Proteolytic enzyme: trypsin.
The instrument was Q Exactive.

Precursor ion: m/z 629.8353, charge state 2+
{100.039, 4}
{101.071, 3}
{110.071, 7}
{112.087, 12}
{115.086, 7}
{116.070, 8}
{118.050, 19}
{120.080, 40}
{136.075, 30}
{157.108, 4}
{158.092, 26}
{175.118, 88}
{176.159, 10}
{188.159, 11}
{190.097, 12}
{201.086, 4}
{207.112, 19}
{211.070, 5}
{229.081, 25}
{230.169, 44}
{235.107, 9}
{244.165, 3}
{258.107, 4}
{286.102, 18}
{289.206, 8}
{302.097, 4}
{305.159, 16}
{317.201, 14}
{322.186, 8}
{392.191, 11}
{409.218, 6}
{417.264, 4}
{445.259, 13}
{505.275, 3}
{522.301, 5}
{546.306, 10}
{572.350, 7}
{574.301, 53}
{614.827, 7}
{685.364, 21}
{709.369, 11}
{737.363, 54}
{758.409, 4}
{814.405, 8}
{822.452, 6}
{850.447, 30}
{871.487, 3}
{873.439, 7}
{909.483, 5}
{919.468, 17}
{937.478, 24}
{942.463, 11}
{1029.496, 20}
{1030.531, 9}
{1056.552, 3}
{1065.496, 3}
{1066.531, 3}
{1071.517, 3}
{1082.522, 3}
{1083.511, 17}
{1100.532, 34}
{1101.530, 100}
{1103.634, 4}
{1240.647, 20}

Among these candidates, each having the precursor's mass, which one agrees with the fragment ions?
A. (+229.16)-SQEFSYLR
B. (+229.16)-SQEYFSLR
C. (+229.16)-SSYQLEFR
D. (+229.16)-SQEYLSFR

Option D. Count of matched b and y ions: 7 for A, 9 for B, 5 for C and 13 for D.

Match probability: 0.99
Assigned peaks: 101.071 (immonium Q) | 112.087 (immonium R-NH3) | 120.080 (immonium F) | 136.075 (immonium Y) | 157.108 (y1-H2O) | 158.092 (y1-NH3) | 175.118 (y1) | 207.112 (internal-SF-CO) | 230.169 (cleaved tag) | 235.107 (internal-SF) | 258.107 (internal-QE) | 289.206 (a1) | 305.159 (y2-NH3) | 317.201 (b1) | 322.186 (y2) | 392.191 (y3-NH3) | 409.218 (y3) | 417.264 (a2) | 445.259 (b2) | 505.275 (y4-NH3) | 522.301 (y4) | 546.306 (a3) | 574.301 (b3) | 685.364 (y5) | 709.369 (a4) | 737.363 (b4) | 814.405 (y6) | 822.452 (a5) | 850.447 (b5) | 909.483 (a6) | 919.468 (b6-H2O) | 937.478 (b6) | 942.463 (y7) | 1066.531 (b7-H2O)